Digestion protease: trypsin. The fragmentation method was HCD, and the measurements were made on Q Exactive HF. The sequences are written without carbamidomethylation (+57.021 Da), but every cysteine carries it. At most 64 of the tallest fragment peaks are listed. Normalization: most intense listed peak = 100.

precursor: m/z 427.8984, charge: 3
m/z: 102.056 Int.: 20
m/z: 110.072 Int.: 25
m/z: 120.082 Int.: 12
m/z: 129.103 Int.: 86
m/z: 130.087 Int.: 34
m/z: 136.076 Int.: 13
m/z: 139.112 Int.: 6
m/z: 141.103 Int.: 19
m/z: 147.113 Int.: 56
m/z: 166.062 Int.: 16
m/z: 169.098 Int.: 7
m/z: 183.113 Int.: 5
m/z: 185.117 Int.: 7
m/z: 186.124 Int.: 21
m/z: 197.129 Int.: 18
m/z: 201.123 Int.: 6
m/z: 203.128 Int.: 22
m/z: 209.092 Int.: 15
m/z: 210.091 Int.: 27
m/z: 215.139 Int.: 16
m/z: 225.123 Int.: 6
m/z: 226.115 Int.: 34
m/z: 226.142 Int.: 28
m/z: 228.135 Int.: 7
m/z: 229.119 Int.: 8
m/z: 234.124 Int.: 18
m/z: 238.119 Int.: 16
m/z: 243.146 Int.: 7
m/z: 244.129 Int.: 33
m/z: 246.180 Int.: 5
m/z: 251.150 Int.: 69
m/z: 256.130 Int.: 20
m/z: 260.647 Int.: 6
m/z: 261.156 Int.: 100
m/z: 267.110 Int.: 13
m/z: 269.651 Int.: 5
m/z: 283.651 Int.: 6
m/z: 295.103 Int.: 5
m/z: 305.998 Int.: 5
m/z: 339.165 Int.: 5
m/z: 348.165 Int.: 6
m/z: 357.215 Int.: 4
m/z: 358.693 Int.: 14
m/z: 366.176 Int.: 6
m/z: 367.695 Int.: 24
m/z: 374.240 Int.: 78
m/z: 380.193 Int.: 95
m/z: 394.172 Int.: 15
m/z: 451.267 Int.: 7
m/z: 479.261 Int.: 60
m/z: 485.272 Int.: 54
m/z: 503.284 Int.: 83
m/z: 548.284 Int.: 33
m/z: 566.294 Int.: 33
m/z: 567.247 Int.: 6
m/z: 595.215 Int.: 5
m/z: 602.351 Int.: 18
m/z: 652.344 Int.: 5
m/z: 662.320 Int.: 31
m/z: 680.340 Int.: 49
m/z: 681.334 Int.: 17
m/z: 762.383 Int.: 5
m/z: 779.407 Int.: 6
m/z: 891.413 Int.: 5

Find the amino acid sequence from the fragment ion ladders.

The precursor at m/z 427.8984, charge 3+, has a neutral mass of 1280.673 Da.

y series (read from the C-terminus; start 19.018, water plus a proton):
y1 147.113: +128.095 = K
y2 261.156: +114.043 = N
y3 374.240: +113.084 = L/I
y4 503.284: +129.044 = E
y5 602.351: +99.067 = V
Delta mass, final y ion to intact peptide (MH+): 679.33 = unidentified residues

The b ions, taken from the N-terminus, build up from a proton (1.007):
b2 251.150: +250.143 = a gap, perhaps H + L/I
b3 380.193: +129.043 = E
b4 479.261: +99.068 = V
b5 566.294: +87.033 = S
b6 680.340: +114.046 = N
b7 779.407: +99.067 = V

Sequence with mass gaps: (250.143 Da)EVSNVELNK. Any L could be I.

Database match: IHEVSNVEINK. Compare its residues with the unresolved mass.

Gap 250.143 -> IH (250.143)
Calculated mass 1280.672 Da; observed 1280.673 Da.

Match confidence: 0.99
Annotated peaks: 102.056 Imm-E, 110.072 Imm-H, 129.103 y1-H2O, 130.087 y1-NH3, 147.113 y1, 201.123 EV-CO internal, 228.135 IN internal, 229.119 EV internal, 243.146 y2-H2O, 244.129 y2-NH3, 251.150 b2, 261.156 y2, 267.110 HE internal, 283.651 b5++, 348.165 HEV-H2O internal, 357.215 y3-NH3, 366.176 HEV internal, 374.240 y3, 380.193 b3, 451.267 a4, 479.261 b4, 485.272 y4-H2O, 503.284 y4, 548.284 b5-H2O, 566.294 b5, 602.351 y5, 652.344 a6, 662.320 b6-H2O, 680.340 b6, 762.383 b7-NH3, 779.407 b7